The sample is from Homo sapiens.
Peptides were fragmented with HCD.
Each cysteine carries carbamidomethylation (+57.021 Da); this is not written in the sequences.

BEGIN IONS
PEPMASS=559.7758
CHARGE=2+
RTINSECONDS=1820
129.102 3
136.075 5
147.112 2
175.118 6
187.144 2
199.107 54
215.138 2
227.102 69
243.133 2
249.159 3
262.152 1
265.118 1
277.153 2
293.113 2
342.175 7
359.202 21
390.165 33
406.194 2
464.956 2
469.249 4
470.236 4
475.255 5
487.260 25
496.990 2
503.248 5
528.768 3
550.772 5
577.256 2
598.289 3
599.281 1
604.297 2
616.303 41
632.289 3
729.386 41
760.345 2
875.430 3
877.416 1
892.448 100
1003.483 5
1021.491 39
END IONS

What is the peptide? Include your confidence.
- PEYLEQPSR (confident)

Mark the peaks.
Imm-Y (136.075), y1 (175.118), a2 (199.107), int. LE-CO (215.138), b2 (227.102), int. LE (243.133), int. YL-CO (249.159), y2 (262.152), int. EY-CO (265.118), int. YL (277.153), int. EY (293.113), y3-NH3 (342.175), y3 (359.202), b3 (390.165), int. EYL (406.194), y4-H2O (469.249), y4-NH3 (470.236), a4 (475.255), y4 (487.260), b4 (503.248), precursor-H2O 2+ (550.772), y5-H2O (598.289), y5-NH3 (599.281), a5 (604.297), y5 (616.303), b5 (632.289), y6 (729.386), b6 (760.345), y7-NH3 (875.430), y7 (892.448), y8-H2O (1003.483), y8 (1021.491)

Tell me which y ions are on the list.
y1, y2, y3, y4, y5, y6, y7 and y8.

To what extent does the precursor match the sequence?
Theoretical m/z = 559.7775, thus error = -3.0 ppm.